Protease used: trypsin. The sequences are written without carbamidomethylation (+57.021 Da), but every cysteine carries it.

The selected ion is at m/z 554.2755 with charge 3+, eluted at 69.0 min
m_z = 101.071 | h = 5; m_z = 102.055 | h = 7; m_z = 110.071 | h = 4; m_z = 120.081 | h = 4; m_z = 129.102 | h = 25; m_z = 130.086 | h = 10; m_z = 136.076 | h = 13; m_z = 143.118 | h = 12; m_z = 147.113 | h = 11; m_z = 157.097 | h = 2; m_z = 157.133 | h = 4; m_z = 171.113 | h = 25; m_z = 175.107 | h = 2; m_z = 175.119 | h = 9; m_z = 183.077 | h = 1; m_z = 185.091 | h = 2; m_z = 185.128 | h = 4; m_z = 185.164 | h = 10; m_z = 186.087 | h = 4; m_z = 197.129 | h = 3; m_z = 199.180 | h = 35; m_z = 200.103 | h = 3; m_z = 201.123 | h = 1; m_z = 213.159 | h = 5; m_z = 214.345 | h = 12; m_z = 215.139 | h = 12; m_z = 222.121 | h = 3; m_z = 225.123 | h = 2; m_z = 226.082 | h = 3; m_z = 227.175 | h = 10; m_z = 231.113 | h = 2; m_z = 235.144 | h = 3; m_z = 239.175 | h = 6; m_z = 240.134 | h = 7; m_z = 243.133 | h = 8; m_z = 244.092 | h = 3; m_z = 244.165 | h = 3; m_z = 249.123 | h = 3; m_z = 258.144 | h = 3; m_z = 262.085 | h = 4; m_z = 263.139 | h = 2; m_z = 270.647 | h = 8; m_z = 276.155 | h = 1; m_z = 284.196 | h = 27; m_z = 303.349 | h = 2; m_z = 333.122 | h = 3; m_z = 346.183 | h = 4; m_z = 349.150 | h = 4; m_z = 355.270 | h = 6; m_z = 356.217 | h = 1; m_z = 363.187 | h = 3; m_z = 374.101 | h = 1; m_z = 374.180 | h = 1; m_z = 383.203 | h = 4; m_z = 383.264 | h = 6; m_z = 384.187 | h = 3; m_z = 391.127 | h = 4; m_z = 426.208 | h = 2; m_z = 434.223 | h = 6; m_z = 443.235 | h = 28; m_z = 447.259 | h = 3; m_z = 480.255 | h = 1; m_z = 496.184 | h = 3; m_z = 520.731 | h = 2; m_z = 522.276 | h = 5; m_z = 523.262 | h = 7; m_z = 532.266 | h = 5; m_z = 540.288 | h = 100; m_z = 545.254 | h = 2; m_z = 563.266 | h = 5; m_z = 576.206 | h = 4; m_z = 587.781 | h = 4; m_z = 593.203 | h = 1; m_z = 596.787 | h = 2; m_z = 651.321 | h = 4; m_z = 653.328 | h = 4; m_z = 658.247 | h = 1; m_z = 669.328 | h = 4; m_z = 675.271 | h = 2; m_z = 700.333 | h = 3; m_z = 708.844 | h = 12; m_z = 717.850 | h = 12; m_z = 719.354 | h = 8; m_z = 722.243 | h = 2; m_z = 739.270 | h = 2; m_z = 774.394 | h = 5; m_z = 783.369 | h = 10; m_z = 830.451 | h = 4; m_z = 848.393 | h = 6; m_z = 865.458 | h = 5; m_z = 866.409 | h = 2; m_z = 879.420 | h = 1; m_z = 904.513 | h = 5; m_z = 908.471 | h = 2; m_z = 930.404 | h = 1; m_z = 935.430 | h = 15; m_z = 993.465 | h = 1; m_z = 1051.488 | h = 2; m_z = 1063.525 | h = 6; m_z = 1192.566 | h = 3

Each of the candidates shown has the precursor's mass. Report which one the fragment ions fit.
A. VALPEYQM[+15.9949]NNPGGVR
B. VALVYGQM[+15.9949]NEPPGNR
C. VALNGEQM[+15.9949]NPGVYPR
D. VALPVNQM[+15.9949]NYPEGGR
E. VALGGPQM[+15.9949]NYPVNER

VALVYGQM[+15.9949]NEPPGNR (B). For the b and y ions, the match counts are 3 for A, 12 for B, 3 for C, 3 for D and 3 for E.

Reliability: 99%
Matched peaks: 175.119 = y1 +R | 346.183 = y3 +GN | 443.235 = y4 +P | 222.121 = y4²⁺ | 540.288 = y5 +P | 270.647 = y5²⁺ | 669.328 = y6 +E | 783.369 = y7 +N | 930.404 = y8 +M[+15.9949] | 171.113 = b2 +VA | 284.196 = b3 +L | 383.264 = b4 +V | 426.208 = y4-NH3 | 523.262 = y5-NH3 | 651.321 = y6-H2O | 866.409 = y8-CH4SO | 520.731 = y9-H2O²⁺ | 1051.488 = y10-CH4SO | 143.118 = a2 | 355.270 = a4 | 333.122 = int GQM[+15.9949] | 349.150 = int YGQ | 391.127 = int M[+15.9949]NE | 447.259 = int ALVY | 496.184 = int YGQM[+15.9949] | 101.071 = imm. Q | 102.055 = imm. E | 136.076 = imm. Y